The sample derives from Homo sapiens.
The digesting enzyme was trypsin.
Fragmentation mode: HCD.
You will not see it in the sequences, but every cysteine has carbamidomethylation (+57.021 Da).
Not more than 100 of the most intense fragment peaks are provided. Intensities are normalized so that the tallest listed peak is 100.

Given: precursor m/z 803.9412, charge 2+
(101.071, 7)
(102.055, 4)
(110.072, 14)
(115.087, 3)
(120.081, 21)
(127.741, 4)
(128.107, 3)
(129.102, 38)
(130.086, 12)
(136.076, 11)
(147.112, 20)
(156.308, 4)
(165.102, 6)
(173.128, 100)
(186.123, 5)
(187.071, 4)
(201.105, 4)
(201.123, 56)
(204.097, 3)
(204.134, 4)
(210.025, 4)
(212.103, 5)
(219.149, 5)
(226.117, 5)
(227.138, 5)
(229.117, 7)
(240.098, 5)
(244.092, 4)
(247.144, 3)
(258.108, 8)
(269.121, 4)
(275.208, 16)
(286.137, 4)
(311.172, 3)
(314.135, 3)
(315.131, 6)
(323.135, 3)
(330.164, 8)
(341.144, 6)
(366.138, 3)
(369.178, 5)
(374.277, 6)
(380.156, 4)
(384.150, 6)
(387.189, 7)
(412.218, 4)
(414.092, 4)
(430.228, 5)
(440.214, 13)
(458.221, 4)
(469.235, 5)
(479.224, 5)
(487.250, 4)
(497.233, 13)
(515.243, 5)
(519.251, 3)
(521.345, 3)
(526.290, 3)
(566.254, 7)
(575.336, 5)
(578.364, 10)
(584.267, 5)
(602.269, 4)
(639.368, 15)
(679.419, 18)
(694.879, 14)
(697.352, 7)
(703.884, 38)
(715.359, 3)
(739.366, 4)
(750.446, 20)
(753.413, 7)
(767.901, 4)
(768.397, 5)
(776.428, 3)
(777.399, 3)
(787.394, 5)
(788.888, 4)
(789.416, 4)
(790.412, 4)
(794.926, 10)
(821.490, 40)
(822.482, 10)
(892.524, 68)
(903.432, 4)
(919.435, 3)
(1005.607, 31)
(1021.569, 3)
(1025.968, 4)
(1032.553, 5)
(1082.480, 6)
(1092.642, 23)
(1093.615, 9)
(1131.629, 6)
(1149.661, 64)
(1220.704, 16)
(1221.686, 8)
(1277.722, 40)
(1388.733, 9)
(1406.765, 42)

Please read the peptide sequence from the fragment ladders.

For the precursor at m/z 803.9412 in charge state 2+, the neutral mass is 1605.868 Da.

The y-ion series, read from the C-terminus, with a start of 19.018 (water plus a proton):
y1 147.112: +128.094 = K
y2 275.208: +128.096 = K
y3 374.277: +99.069 = V
y4 521.345: +147.068 = F
y5 578.364: +57.019 = G
y6 679.419: +101.055 = T
y7 750.446: +71.027 = A
y8 821.490: +71.044 = A
y9 892.524: +71.034 = A
y10 1005.607: +113.083 = L/I
y11 1092.642: +87.035 = S
y12 1149.661: +57.019 = G
y13 1220.704: +71.043 = A
y14 1277.722: +57.018 = G
y15 1406.765: +129.043 = E
Delta mass, final y ion to intact peptide (MH+): 200.11 = a gap consistent with L/I + S, or T + V

b-ion ladder, read starting at the N-terminus, from a single proton (1.007):
b2 201.123: +200.116 = a gap consistent with L/I + S, or T + V
b3 330.164: +129.041 = E
b4 387.189: +57.025 = G
b5 458.221: +71.032 = A
b6 515.243: +57.022 = G
b7 602.269: +87.026 = S
b8 715.359: +113.090 = L/I

What the steps support is [200.116 Da]EGAGSLAAATGFVKK; they leave the rest open. Mass does not tell L from I, so L stands for either.

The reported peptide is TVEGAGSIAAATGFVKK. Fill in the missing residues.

The gap of 200.116 is TV, calculated 200.116.
Calculated mass 1605.873 Da; observed 1605.868 Da.

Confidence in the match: 99%
Peak labels: 147.112: y1, 275.208: y2, 374.277: y3, 521.345: y4, 578.364: y5, 679.419: y6, 750.446: y7, 821.490: y8, 892.524: y9, 1005.607: y10, 1092.642: y11, 1149.661: y12, 575.336: y12++, 1220.704: y13, 1277.722: y14, 639.368: y14++, 1406.765: y15, 703.884: y15++, 753.413: y16++, 201.123: b2, 330.164: b3, 387.189: b4, 458.221: b5, 515.243: b6, 602.269: b7, 715.359: b8, 129.102: y1-H2O, 130.086: y1-NH3, 1388.733: y15-H2O, 694.879: y15-H2O++, 369.178: b4-H2O, 440.214: b5-H2O, 497.233: b6-H2O, 584.267: b7-H2O, 697.352: b8-H2O, 768.397: b9-H2O, 173.128: a2, 430.228: a5, 487.250: a6, 794.926: precursor-H2O++, 187.071: internal EG, 219.149: internal FV-CO, 229.117: internal VE, 240.098: internal EGA-H2O, 247.144: internal FV, 258.108: internal EGA, 286.137: internal VEG, 315.131: internal EGAG, 102.055: imm(E), 120.081: imm(F)